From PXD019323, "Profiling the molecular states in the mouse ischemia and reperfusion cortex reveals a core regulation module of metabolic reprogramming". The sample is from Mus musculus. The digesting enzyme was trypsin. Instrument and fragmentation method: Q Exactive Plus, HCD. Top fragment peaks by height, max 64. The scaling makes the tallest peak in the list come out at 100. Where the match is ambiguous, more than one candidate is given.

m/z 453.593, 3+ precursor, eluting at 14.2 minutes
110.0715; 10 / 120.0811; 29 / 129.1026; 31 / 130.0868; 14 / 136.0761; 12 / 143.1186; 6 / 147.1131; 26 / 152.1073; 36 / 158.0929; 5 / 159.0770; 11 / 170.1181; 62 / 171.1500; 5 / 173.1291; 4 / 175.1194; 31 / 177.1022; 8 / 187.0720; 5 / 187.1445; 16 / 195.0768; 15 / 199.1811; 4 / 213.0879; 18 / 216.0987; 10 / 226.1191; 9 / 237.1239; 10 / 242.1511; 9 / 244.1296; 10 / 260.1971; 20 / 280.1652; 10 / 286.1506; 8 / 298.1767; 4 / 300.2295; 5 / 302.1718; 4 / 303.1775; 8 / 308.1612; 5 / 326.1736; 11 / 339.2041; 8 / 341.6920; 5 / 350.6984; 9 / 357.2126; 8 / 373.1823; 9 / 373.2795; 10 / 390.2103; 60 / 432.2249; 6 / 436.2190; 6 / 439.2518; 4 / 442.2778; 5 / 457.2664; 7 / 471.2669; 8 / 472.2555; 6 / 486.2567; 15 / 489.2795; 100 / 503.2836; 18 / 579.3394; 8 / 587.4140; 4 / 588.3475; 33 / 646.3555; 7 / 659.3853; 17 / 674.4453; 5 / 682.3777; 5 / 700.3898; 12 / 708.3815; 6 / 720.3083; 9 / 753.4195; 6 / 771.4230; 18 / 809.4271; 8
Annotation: [(158.0929, "y1-17"), (175.1194, "y1"), (216.0987, "SQ internal"), (226.1191, "b2-18"), (244.1296, "b2"), (286.1506, "y2-17"), (303.1775, "y2"), (339.2041, "b3-18"), (341.6920, "b5-18^2"), (350.6984, "b5^2"), (357.2126, "b3"), (373.1823, "y3-17"), (390.2103, "y3"), (457.2664, "IEK[hydroxyisobutyryl] internal"), (471.2669, "y4-18"), (472.2555, "y4-17"), (486.2567, "b4"), (489.2795, "y4"), (588.3475, "y5"), (659.3853, "y6"), (682.3777, "b5-18"), (700.3898, "b5"), (753.4195, "b6-18"), (771.4230, "b6")]
Best match: DKIEK[hydroxyisobutyryl]AVVSQR 0.90
Modifications: hydroxyisobutyrylation on K5
Chemical formula: C58H103N17O20
Matched intensity: 46%
Bonds covered: 9 of 10
From protein: Endoplasmin (Hsp90b1, P08113)
Taxon: Mus musculus
Residues whose order the peaks leave open: D1-K2